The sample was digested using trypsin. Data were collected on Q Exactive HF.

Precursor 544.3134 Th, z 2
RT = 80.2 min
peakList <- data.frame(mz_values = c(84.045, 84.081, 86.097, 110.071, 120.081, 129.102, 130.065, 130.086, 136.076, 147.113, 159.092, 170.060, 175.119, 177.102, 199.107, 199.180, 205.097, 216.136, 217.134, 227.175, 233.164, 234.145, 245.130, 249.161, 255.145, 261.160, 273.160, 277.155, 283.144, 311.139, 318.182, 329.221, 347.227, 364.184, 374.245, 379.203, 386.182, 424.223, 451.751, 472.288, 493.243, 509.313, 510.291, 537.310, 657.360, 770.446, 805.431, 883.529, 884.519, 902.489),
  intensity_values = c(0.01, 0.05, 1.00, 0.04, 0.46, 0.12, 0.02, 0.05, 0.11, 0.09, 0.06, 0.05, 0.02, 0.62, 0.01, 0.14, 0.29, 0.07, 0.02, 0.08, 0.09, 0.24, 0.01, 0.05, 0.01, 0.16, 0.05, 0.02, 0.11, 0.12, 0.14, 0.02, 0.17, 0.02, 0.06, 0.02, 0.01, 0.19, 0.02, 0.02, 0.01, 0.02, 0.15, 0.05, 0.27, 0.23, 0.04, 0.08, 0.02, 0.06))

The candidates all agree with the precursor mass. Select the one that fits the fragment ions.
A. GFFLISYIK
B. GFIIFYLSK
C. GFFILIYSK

B, GFIIFYLSK.

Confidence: 99%
Peak assignments: imm K-NH3 at 84.08, imm L/I at 86.10, imm F at 120.08, y1-H2O+ at 129.10, y1-NH3+ at 130.09, imm Y at 136.08, y1+ at 147.11, a2+ at 177.10, internal-II-CO at 199.18, b2+ at 205.10, y2-H2O+ at 216.14, internal-II at 227.18, internal-FI-CO at 233.16, y2+ at 234.15, internal-YL-CO at 249.16, internal-FI at 261.16, internal-YL at 277.16, internal-FY-CO at 283.14, internal-FY at 311.14, b3+ at 318.18, y3-H2O+ at 329.22, y3+ at 347.23, internal-YLS at 364.18, internal-FII at 374.25, internal-IFY at 424.22, y4+ at 510.29, internal-IIFY at 537.31, y5+ at 657.36, y6+ at 770.45, y7+ at 883.53